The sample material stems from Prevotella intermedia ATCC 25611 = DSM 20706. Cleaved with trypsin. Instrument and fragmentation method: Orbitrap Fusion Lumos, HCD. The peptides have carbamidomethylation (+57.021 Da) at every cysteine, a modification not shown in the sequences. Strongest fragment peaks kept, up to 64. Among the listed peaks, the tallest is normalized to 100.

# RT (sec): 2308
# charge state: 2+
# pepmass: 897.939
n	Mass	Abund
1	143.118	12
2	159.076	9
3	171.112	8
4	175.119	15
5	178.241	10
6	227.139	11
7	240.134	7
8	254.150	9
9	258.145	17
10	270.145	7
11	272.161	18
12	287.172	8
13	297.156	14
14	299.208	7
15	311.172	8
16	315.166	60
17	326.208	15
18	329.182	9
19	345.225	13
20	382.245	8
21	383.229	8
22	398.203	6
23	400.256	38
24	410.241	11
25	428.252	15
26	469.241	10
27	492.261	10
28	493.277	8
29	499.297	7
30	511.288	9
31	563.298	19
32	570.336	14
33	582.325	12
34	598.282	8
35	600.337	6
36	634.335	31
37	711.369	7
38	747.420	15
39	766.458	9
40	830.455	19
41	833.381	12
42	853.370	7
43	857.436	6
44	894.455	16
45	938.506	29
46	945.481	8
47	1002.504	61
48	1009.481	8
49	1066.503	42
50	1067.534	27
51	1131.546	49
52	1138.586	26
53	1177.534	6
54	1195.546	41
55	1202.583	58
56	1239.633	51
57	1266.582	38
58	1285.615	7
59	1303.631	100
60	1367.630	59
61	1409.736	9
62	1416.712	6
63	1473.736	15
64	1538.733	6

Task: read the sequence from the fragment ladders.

The precursor at m/z 897.939 with charge 2+ has a neutral mass of 1793.863 Da.

y series (read from the C-terminus; start 19.018, water plus a proton):
y1 175.119: +156.101 = R
y3 345.225: +170.106 = a mass that would fit A + V, or G + L/I
y4 492.261: +147.036 = M(+15.99)
y5 563.298: +71.037 = A
y6 634.335: +71.037 = A
y7 747.420: +113.085 = L/I
y8 894.455: +147.035 = M(+15.99)
y9 1009.481: +115.026 = D
y10 1066.503: +57.022 = G
y11 1195.546: +129.043 = E
y12 1266.582: +71.036 = A
y13 1367.630: +101.048 = T
From the last y ion up to MH+: 427.24 = an unread stretch

b series read N-terminus first; origin at a proton (1.007):
b2 159.076: +158.069 = a mass that would fit A + S, or G + T
b3 258.145: +99.069 = V
b4 315.166: +57.021 = G
b5 428.252: +113.086 = L/I
b7 600.337: +172.085 = a mass that would fit A + T
b ion 1303.631: +703.294 = an unread stretch

Reading, N- to C-terminus: [158.069 Da]VGLTAEGDM(+15.99)LAAM(+15.99)[170.106 Da]R (unresolved stretches are given as masses). L stands for leucine or isoleucine, which have the same mass.

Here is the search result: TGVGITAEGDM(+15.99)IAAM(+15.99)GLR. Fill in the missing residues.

TG weighs 158.069, for the gap of 158.069.
GL weighs 170.106, for the gap of 170.106.
Peptide mass: 1793.865 Da (calculated).

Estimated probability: 0.99
Peak labels: b14 1303.631; y10-CH4SO 1002.504; b4 315.166; y13 1367.630; y12-CH4SO 1202.583; y11-CH4SO 1131.546; y10 1066.503; y11 1195.546; a5 400.256; y12 1266.582; y6 634.335; y5 563.298; y8-CH4SO 830.455; int. GIT 272.161; b3 258.145; y8 894.455; y15-CH4SO 1473.736; b5 428.252; y1 175.119; y7 747.420; y6-CH4SO 570.336; b4-H2O 297.156; y3 345.225; b7-H2O 582.325; int. GI-CO 143.118; b5-H2O 410.241; y4 492.261; b2 159.076; int. GIT-H2O 254.150; b6-H2O 511.288; a4 287.172; y9-CH4SO 945.481; int. GI 171.112; y11²⁺ 598.282; y9 1009.481; b3-H2O 240.134; y5-CH4SO 499.297; b8-H2O 711.369; b14-H2O 1285.615; b7 600.337; y14-CH4SO 1416.712; y11-H2O 1177.534